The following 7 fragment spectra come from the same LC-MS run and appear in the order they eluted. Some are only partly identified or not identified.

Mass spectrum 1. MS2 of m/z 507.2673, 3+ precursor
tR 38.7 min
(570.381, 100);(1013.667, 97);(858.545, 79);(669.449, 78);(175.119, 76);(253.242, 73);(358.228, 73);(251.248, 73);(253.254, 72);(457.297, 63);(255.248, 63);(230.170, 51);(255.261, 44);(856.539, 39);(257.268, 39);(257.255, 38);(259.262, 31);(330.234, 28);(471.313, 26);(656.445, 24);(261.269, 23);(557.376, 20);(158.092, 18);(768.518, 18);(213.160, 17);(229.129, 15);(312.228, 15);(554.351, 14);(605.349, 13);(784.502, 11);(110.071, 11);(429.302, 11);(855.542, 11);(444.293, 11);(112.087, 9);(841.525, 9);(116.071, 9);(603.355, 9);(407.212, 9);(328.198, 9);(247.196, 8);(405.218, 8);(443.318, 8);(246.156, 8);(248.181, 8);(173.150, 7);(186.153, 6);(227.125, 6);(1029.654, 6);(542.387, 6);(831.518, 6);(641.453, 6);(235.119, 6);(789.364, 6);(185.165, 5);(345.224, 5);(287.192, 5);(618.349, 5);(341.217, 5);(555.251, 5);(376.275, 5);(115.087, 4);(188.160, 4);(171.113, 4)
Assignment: [+229.1629]-GALM[+15.9949]LPH[+15.9949]YNSR (0.20); alternatively [+229.1629]-GALM[+15.9949]LP[+15.9949]HYNSR (0.15)
Same sequence; the site is what is uncertain.
Peak assignments for the first candidate: [(175.119, "y1"), (789.364, "y6"), (287.192, "b1"), (358.228, "b2"), (471.313, "b3"), (618.349, "b4"), (158.092, "y1-NH3"), (554.351, "b4-CH4SO"), (330.234, "a2"), (443.318, "a3"), (110.071, "H immonium"), (112.087, "R-NH3 immonium"), (230.170, "cleaved tag")]

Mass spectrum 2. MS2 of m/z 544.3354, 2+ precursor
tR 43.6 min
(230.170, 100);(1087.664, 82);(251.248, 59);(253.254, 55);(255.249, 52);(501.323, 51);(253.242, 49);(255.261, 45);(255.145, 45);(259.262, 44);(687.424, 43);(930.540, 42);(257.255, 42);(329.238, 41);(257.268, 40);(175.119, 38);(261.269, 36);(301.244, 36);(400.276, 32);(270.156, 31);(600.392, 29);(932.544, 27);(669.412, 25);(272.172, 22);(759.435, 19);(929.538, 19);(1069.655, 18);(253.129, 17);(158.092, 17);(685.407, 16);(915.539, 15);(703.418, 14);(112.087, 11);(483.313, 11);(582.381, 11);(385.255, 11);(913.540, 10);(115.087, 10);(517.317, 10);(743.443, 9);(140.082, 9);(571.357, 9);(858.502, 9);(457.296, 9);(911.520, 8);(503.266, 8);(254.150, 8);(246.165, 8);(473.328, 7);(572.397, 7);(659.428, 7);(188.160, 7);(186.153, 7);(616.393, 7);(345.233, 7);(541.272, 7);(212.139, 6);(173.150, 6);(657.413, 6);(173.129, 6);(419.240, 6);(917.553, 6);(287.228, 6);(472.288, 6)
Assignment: no reliable match

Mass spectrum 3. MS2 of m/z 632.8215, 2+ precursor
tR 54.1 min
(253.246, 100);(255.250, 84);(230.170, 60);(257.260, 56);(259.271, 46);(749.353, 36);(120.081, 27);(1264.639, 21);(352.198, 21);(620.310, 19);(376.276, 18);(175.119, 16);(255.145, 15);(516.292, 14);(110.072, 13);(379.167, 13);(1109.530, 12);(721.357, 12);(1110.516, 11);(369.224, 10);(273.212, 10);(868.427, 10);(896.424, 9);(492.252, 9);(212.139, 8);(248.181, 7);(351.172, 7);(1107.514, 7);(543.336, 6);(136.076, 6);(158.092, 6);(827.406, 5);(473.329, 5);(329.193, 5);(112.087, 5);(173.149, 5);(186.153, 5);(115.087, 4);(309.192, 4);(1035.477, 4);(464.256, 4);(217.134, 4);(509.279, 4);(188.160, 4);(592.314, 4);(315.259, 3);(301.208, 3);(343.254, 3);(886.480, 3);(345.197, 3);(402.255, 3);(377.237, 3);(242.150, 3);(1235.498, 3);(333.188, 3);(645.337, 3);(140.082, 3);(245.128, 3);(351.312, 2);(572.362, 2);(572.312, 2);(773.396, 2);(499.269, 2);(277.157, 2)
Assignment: [+229.1629]-C[+45.9877]LQEFPPR (0.90)
Peak assignments: [(175.119, "y1"), (369.224, "y3"), (516.292, "y4"), (645.337, "y5"), (773.396, "y6"), (886.480, "y7"), (379.167, "b1"), (492.252, "b2"), (620.310, "b3"), (749.353, "b4"), (896.424, "b5"), (158.092, "y1-NH3"), (255.145, "y2-NH3"), (352.198, "y3-NH3"), (499.269, "y4-NH3"), (351.172, "a1"), (464.256, "a2"), (592.314, "a3"), (721.357, "a4"), (868.427, "a5"), (1264.639, "precursor"), (112.087, "R-NH3 immonium"), (120.081, "F immonium"), (230.170, "cleaved tag")]

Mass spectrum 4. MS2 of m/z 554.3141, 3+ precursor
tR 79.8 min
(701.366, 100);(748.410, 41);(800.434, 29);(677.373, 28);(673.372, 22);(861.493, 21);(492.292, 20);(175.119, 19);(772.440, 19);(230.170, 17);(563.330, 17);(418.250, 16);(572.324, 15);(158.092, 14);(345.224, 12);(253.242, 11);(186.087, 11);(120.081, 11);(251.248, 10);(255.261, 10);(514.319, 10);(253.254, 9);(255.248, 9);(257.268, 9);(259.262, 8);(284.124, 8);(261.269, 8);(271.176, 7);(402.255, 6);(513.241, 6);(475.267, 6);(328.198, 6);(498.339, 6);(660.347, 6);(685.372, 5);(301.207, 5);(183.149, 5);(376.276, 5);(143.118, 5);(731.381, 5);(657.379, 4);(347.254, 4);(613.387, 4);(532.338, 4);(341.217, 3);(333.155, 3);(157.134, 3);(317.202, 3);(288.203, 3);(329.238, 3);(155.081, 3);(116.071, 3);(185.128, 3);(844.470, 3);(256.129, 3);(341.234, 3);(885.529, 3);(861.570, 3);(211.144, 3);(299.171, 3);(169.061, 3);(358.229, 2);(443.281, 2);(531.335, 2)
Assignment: [+229.1629]-ATP[+15.9949]GEVLANAFGLR (0.70)
Peak assignments: [(175.119, "y1"), (288.203, "y2"), (345.224, "y3"), (492.292, "y4"), (563.330, "y5"), (677.373, "y6"), (748.410, "y7"), (861.493, "y8"), (301.207, "b1"), (402.255, "b2"), (572.324, "b4"), (701.366, "b5"), (800.434, "b6"), (158.092, "y1-NH3"), (271.176, "y2-NH3"), (328.198, "y3-NH3"), (475.267, "y4-NH3"), (660.347, "y6-NH3"), (731.381, "y7-NH3"), (844.470, "y8-NH3"), (673.372, "a5"), (772.440, "a6"), (157.134, "internal LA-CO"), (185.128, "internal LA"), (186.087, "internal AN"), (299.171, "internal LAN"), (333.155, "internal NAF"), (120.081, "F immonium"), (230.170, "cleaved tag")]

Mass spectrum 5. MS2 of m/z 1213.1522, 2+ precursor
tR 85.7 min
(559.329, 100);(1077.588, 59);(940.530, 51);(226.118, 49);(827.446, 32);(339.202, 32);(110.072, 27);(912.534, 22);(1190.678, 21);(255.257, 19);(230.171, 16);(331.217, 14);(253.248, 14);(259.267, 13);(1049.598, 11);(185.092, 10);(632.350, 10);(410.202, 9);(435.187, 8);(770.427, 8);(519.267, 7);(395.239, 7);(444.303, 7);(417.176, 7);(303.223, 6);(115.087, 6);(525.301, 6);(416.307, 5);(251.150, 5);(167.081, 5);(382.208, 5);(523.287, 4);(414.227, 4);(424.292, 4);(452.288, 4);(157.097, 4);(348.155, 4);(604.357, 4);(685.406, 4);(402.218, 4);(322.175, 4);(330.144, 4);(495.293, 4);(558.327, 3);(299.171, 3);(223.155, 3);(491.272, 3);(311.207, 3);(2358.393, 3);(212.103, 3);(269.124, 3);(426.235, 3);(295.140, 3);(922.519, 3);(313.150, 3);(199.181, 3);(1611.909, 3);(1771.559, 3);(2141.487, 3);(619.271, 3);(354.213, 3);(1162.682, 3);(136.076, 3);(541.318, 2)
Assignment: [+229.1629]-TIDPNGLHLPSYSPSPQLIF (0.90)
PTMs: a TMT 6/10/11-plex tag on the N-terminus | Elemental formula: C110[13C]4H174N25[15N]O32 | Explained intensity: 82% | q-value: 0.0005 | Peptide ends: one end was not made by the enzyme
Peak assignments: [(331.217, "b1"), (444.303, "b2"), (559.329, "b3"), (770.427, "b5"), (827.446, "b6"), (940.530, "b7"), (1077.588, "b8"), (1190.678, "b9"), (541.318, "b3-H2O"), (922.519, "b7-H2O"), (303.223, "a1"), (416.307, "a2"), (912.534, "a7"), (1049.598, "a8"), (1162.682, "a9"), (157.097, "internal PS-CO"), (167.081, "internal PS-H2O"), (185.092, "internal PS"), (212.103, "internal PN"), (223.155, "internal LH-CO"), (226.118, "internal PQ"), (251.150, "internal LH"), (269.124, "internal PNG"), (295.140, "internal SPQ-H2O"), (313.150, "internal SPQ"), (330.144, "internal PSY-H2O"), (339.202, "internal PQL"), (348.155, "internal PSY"), (382.208, "internal PNGL"), (410.202, "internal PSPQ"), (426.235, "internal SPQL"), (435.187, "internal PSYS"), (452.288, "internal PQLI"), (519.267, "internal PNGLH"), (523.287, "internal PSPQL"), (619.271, "internal PSYSPS"), (632.350, "internal PNGLHL"), (110.072, "H immonium"), (136.076, "Y immonium"), (230.171, "cleaved tag")]

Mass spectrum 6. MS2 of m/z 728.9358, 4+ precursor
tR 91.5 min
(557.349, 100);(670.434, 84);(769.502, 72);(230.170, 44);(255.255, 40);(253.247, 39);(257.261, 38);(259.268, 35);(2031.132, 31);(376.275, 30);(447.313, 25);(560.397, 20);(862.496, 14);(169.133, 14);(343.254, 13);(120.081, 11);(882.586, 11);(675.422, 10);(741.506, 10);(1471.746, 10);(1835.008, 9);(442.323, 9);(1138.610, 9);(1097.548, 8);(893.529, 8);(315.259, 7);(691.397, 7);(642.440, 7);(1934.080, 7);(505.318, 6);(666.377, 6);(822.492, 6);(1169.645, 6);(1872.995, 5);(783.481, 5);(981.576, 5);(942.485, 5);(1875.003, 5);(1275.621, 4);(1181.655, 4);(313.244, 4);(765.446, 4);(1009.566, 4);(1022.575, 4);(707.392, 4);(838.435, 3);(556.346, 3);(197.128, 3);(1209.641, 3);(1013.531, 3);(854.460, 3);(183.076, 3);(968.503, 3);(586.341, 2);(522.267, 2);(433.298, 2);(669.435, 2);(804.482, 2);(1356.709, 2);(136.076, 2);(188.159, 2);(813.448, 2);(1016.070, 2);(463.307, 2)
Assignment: [+229.1629]-LVDLVIPVN[-17.0265]GPGK[+229.1629]FEAFDLAK[+229.1629] (0.70)
Peak assignments: [(376.275, "y1"), (447.313, "y2"), (560.397, "y3"), (675.422, "y4"), (822.492, "y5"), (893.529, "y6"), (1022.575, "y7"), (1169.645, "y8"), (1835.008, "y13"), (1934.080, "y14"), (2031.132, "y15"), (1016.070, "y15^2+"), (343.254, "b1"), (442.323, "b2"), (557.349, "b3"), (670.434, "b4"), (769.502, "b5"), (882.586, "b6"), (804.482, "y5-H2O"), (315.259, "a1"), (642.440, "a4"), (741.506, "a5"), (169.133, "internal PV-CO"), (197.128, "internal PV"), (691.397, "internal GK[+229.1629]FE"), (120.081, "F immonium"), (230.170, "cleaved tag")]

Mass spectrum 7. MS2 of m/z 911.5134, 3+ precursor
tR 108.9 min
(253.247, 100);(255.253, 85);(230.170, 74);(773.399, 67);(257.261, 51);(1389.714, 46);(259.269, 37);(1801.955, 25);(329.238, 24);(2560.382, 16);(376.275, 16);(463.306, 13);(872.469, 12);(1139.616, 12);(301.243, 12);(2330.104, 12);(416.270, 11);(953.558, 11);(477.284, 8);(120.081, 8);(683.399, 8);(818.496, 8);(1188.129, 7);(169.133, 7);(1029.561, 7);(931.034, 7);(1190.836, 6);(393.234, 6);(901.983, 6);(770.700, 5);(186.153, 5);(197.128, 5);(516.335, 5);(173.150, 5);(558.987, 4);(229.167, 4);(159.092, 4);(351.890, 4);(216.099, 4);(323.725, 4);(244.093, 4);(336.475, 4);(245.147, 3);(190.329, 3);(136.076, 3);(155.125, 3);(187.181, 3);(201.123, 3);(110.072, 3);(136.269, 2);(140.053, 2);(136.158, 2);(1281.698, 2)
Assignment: [+229.1629]-VSQNDVPVALDILADILQNSK[+229.1629], carrying a sodium ion in place of a proton (+21.982 Da) at an undetermined site (0.90)
Taxon: Pisum sativum
Peak assignments: [(376.275, "y1"), (463.306, "y2"), (818.496, "y5"), (683.399, "y10^2+"), (931.034, "y15^2+"), (329.238, "b1"), (416.270, "b2"), (773.399, "b5"), (872.469, "b6"), (1139.616, "b9"), (1801.955, "b15"), (1029.561, "y17-NH3^2+"), (301.243, "a1"), (516.335, "a3"), (230.170, "cleaved tag")]

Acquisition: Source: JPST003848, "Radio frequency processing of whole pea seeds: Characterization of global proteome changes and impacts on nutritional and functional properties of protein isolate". organism=Lathyrus oleraceus subsp. oleraceus. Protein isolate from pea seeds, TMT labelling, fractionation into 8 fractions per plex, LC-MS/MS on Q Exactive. Sample details: material: seed protein isolate. The proteins were cleaved with trypsin. The peptides were measured on Q Exactive.